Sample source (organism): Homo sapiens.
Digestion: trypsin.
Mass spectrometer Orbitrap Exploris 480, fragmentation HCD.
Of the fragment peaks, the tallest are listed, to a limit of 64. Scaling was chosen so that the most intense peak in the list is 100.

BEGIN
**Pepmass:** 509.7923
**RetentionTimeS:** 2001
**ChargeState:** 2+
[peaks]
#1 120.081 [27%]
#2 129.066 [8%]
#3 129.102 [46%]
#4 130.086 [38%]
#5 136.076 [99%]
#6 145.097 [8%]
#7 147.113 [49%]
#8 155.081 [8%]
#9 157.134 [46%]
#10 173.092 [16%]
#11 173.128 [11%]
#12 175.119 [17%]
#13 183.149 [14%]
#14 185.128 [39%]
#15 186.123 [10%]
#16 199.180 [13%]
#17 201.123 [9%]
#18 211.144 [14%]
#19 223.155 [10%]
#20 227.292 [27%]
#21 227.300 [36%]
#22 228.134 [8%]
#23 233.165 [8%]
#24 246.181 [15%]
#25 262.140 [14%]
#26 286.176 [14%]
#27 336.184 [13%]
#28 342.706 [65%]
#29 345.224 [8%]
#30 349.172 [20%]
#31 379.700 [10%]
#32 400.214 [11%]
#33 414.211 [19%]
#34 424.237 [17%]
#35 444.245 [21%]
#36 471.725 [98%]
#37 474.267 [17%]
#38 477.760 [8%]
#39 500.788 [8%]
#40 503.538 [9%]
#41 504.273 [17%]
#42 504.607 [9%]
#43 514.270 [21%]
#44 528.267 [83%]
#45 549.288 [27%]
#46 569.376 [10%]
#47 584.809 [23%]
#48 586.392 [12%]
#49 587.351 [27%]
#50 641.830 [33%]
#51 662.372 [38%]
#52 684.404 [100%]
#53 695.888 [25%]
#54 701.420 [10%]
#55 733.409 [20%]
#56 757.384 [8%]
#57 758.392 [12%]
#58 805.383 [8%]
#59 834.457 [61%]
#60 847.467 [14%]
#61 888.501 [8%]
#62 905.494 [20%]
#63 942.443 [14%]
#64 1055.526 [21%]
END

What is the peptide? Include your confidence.
AITSTLADVK
Est. probability: 99%

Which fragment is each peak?
y1-H2O: 129.102
y1-NH3: 130.086
y1: 147.113
a2: 157.134
b2: 185.128
y2: 246.181
b3: 286.176
prec-H2O++: 500.788
y7: 733.409
y8: 834.457
Probably mixed in: GDYPLEAVR [z=2] - y1 175.119, y3 345.224, y4 474.267, y5 587.351, y6 684.404, y7 847.467